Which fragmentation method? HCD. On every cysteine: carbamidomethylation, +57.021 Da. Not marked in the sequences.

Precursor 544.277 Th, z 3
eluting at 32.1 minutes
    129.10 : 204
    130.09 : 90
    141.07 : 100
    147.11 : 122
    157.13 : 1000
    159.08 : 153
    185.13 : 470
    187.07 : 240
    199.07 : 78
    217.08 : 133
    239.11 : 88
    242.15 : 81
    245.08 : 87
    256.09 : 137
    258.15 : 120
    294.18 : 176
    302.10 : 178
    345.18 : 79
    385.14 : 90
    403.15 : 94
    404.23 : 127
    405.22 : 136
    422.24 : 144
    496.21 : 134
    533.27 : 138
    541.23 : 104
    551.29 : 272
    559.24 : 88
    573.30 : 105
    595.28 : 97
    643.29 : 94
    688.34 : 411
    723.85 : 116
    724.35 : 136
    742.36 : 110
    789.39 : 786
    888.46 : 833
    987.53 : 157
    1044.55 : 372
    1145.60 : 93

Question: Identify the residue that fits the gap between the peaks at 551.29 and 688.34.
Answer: The spacing comes out at 137.05. That corresponds to histidine (H), residue mass 137.06.

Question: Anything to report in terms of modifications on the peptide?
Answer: None to report.

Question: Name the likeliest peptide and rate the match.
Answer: LAGEDTGVVTHEQFK
How sure: confident

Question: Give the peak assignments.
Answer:
y1-18	129.10
y1-17	130.09
internal TG-18	141.07
y1	147.11
a2	157.13
internal TG	159.08
b2	185.13
internal GE	187.07
internal DT-18	199.07
internal DT	217.08
internal TH	239.11
b3	242.15
internal ED	245.08
internal TGV	258.15
y2	294.18
internal GED	302.10
internal GEDT	403.15
y3-18	404.23
y3-17	405.22
y3	422.24
internal THEQ	496.21
y4-18	533.27
y4	551.29
y10^2	573.30
y5	688.34
y13^2	723.85
y13^2 M+1	724.35
y6	789.39
y7	888.46
y8	987.53
y9	1044.55
y10	1145.60

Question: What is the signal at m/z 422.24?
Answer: m/z 422.24, ion y3, the last 3 residues (QFK), charge 1+.